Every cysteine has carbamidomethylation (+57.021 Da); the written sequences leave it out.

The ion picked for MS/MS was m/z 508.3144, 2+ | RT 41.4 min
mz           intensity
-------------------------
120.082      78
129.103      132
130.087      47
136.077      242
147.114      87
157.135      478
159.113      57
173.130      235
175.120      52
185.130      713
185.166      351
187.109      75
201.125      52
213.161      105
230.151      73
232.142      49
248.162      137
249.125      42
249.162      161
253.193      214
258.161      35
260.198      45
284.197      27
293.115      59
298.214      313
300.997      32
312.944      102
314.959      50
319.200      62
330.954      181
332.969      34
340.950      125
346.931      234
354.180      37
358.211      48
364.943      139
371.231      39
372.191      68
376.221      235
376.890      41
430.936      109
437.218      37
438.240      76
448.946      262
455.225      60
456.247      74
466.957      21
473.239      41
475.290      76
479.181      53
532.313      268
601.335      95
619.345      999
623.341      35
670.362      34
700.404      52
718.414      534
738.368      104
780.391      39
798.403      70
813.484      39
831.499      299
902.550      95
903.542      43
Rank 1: LALVSGVGATK 99%
Modifications: none
Elemental formula: C45H82N12O14
Monoisotopic mass: 1014.6073 Da
Mass error: +6.8 ppm
Matched intensity: 61%
Bonds covered: 9 of 10
Taxon: Homo sapiens
Order not fixed by the main ion series: L1-A2
Peak assignments: 147.114 y1; 248.162 y2; 319.200 y3; 376.221 y4; 475.290 y5; 532.313 y6; 619.345 y7; 718.414 y8; 831.499 y9; 185.130 b2; 298.214 b3; 129.103 y1-H2O; 130.087 y1-NH3; 230.151 y2-H2O; 358.211 y4-H2O; 601.335 y7-H2O; 700.404 y8-H2O; 813.484 y9-H2O; 157.135 a2; 159.113 int(VS-CO); 185.166 int(LV-CO); 187.109 int(VS); 213.161 int(LV); 284.197 int(ALV); 371.231 int(ALVS)

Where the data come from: The sample under study is from Homo sapiens. Fragmentation method: HCD.